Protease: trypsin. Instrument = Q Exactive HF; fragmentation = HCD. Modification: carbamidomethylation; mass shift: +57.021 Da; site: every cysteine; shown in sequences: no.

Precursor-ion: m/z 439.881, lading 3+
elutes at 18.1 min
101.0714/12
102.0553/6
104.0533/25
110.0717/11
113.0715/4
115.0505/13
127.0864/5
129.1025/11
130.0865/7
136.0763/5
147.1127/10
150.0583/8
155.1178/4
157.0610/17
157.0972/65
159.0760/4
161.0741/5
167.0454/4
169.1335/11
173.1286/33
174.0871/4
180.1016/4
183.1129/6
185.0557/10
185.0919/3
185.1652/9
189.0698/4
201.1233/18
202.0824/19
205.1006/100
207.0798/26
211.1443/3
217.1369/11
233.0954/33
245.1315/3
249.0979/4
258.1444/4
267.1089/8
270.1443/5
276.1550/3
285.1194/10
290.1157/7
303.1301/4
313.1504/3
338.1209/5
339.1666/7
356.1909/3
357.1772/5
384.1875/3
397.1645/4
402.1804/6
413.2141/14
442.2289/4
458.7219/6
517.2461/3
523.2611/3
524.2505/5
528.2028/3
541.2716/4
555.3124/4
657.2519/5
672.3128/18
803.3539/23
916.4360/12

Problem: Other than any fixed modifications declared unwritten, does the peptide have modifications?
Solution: No.

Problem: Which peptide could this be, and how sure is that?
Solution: {"SNTVIMMQHEK": 0.99}

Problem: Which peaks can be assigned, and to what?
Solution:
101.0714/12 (Q immonium)
102.0553/6 (E immonium)
104.0533/25 (M immonium)
110.0717/11 (H immonium)
113.0715/4 (?)
115.0505/13 (?)
127.0864/5 (?)
129.1025/11 (y1-H2O)
130.0865/7 (y1-NH3)
136.0763/5 (?)
147.1127/10 (y1)
150.0583/8 (?)
155.1178/4 (?)
157.0610/17 (?)
157.0972/65 (?)
159.0760/4 (?)
161.0741/5 (?)
167.0454/4 (?)
169.1335/11 (?)
173.1286/33 (?)
174.0871/4 (a2)
180.1016/4 (?)
183.1129/6 (?)
185.0557/10 (b2-NH3)
185.0919/3 (?)
185.1652/9 (?)
189.0698/4 (?)
201.1233/18 (?)
202.0824/19 (b2)
205.1006/100 (?)
207.0798/26 (?)
211.1443/3 (?)
217.1369/11 (?)
233.0954/33 (?)
245.1315/3 (?)
249.0979/4 (?)
258.1444/4 (y2-H2O)
267.1089/8 (?)
270.1443/5 (?)
276.1550/3 (y2)
285.1194/10 (b3-H2O)
290.1157/7 (?)
303.1301/4 (b3)
313.1504/3 (?)
338.1209/5 (?)
339.1666/7 (?)
356.1909/3 (?)
357.1772/5 (?)
384.1875/3 (b4-H2O)
397.1645/4 (internal MQH)
402.1804/6 (y6^2)
413.2141/14 (y3)
442.2289/4 (?)
458.7219/6 (y7^2)
517.2461/3 (?)
523.2611/3 (y4-H2O)
524.2505/5 (y4-NH3)
528.2028/3 (internal MMQH)
541.2716/4 (y4)
555.3124/4 (?)
657.2519/5 (?)
672.3128/18 (y5)
803.3539/23 (y6)
916.4360/12 (y7)

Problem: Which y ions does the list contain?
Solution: y1, y2, y3, y4, y5, y6 and y7.

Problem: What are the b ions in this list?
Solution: b2 and b3.

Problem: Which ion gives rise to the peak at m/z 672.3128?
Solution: m/z 672.3128 = y5; the last 5 residues (MQHEK), charge 1+.

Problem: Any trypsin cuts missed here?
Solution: No site was missed.